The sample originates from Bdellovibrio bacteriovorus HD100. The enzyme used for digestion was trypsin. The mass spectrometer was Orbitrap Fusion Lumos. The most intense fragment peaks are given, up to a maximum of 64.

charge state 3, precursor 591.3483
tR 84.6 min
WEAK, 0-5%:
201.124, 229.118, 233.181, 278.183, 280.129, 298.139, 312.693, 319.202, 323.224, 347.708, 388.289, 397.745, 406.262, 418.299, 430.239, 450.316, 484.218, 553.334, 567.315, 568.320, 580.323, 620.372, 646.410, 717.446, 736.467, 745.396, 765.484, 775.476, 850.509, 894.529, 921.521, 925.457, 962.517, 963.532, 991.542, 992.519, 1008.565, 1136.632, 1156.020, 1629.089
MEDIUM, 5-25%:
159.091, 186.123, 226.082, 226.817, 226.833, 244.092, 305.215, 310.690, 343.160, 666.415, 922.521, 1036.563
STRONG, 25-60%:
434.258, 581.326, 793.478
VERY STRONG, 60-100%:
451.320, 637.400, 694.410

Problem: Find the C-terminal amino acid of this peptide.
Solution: Residue: lysine (K).

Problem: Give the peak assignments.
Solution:
imm W: 159.09
int VE-CO: 201.12
int EN-H2O: 226.08
int VE: 229.12
int EN: 244.09
cleaved tag: 305.22
y2-NH3²⁺: 310.69
y2²⁺: 319.20
int VEN: 343.16
a1: 406.26
b1: 434.26
y1: 451.32
a2: 553.33
b2: 581.33
y2-NH3: 620.37
y2: 637.40
a3: 666.42
b3: 694.41
y3: 736.47
a4: 765.48
b4: 793.48
y4: 850.51
a5: 894.53
b5: 922.52
a6: 1008.57
b6: 1036.56

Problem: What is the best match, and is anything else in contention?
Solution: [TMTpro]-EFLVENVWK[TMTpro]
Match probability: 99%

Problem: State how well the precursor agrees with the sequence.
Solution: theoretical_mz=591.3461; error=+3.7 ppm.

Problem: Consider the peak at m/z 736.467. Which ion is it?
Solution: At m/z 736.467: y3, corresponding to the last 3 residues (VWK), charge 1+.

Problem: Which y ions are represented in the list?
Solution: y1, y2, y3 and y4.